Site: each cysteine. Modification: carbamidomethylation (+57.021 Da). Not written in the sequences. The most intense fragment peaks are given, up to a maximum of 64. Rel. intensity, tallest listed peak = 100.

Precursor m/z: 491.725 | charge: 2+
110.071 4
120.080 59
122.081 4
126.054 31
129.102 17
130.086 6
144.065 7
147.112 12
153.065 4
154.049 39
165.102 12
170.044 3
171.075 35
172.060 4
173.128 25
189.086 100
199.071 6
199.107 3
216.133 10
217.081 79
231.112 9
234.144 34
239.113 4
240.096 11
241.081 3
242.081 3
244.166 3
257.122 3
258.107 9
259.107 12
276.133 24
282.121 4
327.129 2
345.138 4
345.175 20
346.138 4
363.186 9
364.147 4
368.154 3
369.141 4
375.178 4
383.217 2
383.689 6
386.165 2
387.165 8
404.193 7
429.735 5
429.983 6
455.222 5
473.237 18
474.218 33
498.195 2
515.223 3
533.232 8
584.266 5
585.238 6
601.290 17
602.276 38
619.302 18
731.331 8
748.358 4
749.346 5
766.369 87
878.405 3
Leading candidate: SEFQQESK
Estimated confidence: secure, 99%
Competing matches: none close
Mods: none; Calculated monoisotopic mass: 981.4403 Da; Share of listed intensity explained: 71%; Bonds covered: 5 of 7; From protein: Protein FAM76B (FAM76B, Q5HYJ3); Protein positions: 45-52; Neutral mass: 981.435 Da
Identified fragments:
189.086  a2
766.369  y6
217.081  b2
120.080  immonium F
602.276  y5-17
234.144  y2
474.218  y4-17
276.133  internal-FQ
345.175  y3-18
473.237  y4-18
619.302  y5
129.102  y1-18
601.290  y5-18
147.112  y1
240.096  internal-QE-18
216.133  y2-18
363.186  y3
258.107  internal-QE
533.232  internal-EFQQ
404.193  internal-FQQ
199.071  b2-18
130.086  y1-17
383.689  y6^2+
749.346  y6-17
375.178  y6-17^2+
364.147  b3
346.138  b3-18
748.358  y6-18
345.138  internal-QES
368.154  internal-QQE-18
257.122  internal-QQ
386.165  internal-QQE
327.129  internal-QES-18

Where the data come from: Sample organism: Homo sapiens. enzyme=trypsin. Method used for fragmentation: HCD.